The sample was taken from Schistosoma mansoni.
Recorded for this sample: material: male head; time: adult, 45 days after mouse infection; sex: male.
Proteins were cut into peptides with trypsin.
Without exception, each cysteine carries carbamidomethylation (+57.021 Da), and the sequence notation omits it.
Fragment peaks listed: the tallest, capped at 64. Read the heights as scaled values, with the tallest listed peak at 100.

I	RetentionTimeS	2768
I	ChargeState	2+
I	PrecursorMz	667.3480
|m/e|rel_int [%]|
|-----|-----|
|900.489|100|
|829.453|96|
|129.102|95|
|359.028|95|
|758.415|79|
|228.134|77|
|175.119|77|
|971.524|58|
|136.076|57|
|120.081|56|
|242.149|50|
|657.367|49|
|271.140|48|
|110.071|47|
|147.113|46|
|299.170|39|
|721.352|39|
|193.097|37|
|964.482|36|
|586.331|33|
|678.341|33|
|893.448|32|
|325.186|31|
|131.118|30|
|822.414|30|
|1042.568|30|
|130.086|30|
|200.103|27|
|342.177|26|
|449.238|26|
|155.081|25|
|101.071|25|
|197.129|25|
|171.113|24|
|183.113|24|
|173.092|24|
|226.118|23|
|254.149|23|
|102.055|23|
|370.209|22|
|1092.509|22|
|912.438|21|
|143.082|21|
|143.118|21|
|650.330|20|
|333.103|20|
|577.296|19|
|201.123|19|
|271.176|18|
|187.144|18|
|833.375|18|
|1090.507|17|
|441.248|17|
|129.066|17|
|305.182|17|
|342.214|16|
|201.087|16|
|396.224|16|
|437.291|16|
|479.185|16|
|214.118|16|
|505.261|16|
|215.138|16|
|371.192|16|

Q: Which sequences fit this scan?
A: GAVAAAATATQM[+15.9949]VR - 0.99

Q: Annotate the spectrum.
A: y1 175.12, y5 650.33, y7 822.41, y8 893.45, y9 964.48, b2 129.07, b3 228.13, b4 299.17, b5 370.21, b6 441.25, y5-CH4SO 586.33, y6-CH4SO 657.37, y7-CH4SO 758.42, y8-CH4SO 829.45, y9-CH4SO 900.49, y10-CH4SO 971.52, y11-CH4SO 1042.57, a2 101.07, a4 271.18, a5 342.21

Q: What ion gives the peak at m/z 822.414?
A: What appears at m/z 822.414 is y7, namely the last 7 residues (TATQMVR), charge 1+.